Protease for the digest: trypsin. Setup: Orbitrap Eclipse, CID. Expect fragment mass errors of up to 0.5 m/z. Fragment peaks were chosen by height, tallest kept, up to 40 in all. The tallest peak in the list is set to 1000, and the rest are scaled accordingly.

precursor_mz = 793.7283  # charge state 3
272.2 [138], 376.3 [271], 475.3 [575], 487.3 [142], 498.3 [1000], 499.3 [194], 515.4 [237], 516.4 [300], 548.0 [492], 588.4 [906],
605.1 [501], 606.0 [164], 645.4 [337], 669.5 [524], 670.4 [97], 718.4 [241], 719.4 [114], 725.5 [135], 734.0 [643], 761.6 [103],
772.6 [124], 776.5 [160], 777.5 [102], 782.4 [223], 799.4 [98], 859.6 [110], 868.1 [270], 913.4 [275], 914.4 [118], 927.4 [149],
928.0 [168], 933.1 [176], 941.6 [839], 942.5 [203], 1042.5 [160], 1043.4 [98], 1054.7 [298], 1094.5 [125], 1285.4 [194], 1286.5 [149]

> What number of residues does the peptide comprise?
Length: 17 residues.

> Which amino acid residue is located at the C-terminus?
It is arginine (R).

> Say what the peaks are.
y2: 272.2
y4: 498.3
y4 iso1: 499.3
b6²⁺: 548.0
b2 or b7²⁺: 605.1
y5: 645.4
b8²⁺: 669.5
b3: 718.4
b3 iso1: 719.4
b9²⁺: 734.0
y7: 799.4
b12²⁺: 868.1
y8: 913.4
y8 iso1: 914.4
b13²⁺: 941.6
y9: 1042.5
y9 iso1: 1043.4
b15²⁺: 1054.7
b6: 1094.5
y11: 1285.4
y11 iso1: 1286.5

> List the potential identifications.
[TMTpro]-YHIYNVNEENPGFPEPR [99%]

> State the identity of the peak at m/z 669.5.
It is b8²⁺ at m/z 669.5: the first 8 residues (YHIYNVNE), charge 2+.

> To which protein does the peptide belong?
Rhodopsin kinase GRK1 (GRK1, Q15835), residues 277 to 293.

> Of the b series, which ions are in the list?
b3, b6, b8, b9, b12, b13 and b15.

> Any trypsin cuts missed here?
None present.